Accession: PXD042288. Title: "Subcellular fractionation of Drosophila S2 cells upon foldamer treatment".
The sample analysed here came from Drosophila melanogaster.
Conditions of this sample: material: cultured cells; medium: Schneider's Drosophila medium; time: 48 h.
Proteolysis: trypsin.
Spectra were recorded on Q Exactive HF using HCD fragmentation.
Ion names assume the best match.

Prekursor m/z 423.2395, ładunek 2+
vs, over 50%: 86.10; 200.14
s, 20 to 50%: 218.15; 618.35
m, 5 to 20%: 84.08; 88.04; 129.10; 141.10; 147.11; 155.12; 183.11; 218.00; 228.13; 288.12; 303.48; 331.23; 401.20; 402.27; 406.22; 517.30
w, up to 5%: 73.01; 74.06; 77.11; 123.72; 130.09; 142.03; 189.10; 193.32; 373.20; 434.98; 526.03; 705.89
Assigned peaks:
- 147.11: y1+
- 218.15: y2+
- 331.23: y3+
- 402.27: y4+
- 517.30: y5+
- 618.35: y6+
- 228.13: b2+
- 129.10: y1-H2O+
- 130.09: y1-NH3+
- 200.14: a2+
- 288.12: internal-TDA
- 401.20: internal-ITDA
- 74.06: immonium T
- 84.08: immonium K-NH3
- 86.10: immonium L/I
- 88.04: immonium D
ID: NITDALAK
Estimated confidence: 99%
Alternative assignments: nothing close
Elemental formula: C36H64N10O13; Calculated mass: 844.4654 Da; Share of listed intensity explained: 75%; Backbone bonds with an ion: 6 of 7; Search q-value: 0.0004; Protein: Glycine--tRNA ligase (GlyRS, Q9VUK8); Species: Drosophila melanogaster; Neutral mass: 844.464 Da; Residues the ladder does not order: N1-I2